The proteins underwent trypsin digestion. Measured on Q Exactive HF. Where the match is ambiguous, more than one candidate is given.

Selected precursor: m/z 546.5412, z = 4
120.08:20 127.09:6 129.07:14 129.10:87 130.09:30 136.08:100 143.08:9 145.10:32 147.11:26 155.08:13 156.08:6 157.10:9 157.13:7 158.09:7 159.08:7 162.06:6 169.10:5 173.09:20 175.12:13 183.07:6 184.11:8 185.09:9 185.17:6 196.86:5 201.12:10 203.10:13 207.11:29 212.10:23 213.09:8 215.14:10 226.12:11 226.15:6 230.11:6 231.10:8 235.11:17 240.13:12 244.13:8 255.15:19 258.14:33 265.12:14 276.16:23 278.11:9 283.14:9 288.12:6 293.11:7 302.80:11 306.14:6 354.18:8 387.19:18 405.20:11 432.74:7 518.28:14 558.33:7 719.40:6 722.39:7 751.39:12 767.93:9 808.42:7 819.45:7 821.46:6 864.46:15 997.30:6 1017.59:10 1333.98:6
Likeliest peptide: GATAAYNPPKRQPDVVIEEK [high]
Molecular formula: C96H155N27O31 | Calculated monoisotopic mass: 2182.1382 Da | Cleavages seen: 8 of 19 | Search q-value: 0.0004 | Neutral mass: 2182.136 Da | Order not fixed by the main ion series: G1-A2, A4-N7, P9-V16
Annotated peaks:
| m/z | ion |
|---|---|
| 129.07 | b2 |
| 129.10 | y1-H2O |
| 130.09 | y1-NH3 |
| 136.08 | Y immonium |
| 147.11 | y1 |
| 203.10 | y3^2+ |
| 212.10 | b3-H2O |
| 226.12 | int(ATA-H2O) |
| 230.11 | b3 |
| 244.13 | int(ATA) |
| 258.14 | y2-H2O |
| 276.16 | y2 |
| 283.14 | b4-H2O |
| 306.14 | int(AAY) |
| 354.18 | b5-H2O |
| 387.19 | y3-H2O |
| 405.20 | y3 |
| 518.28 | y4 |
| 719.40 | y12^2+ |
| 722.39 | int(PKRQPD) |
| 767.93 | y13^2+ |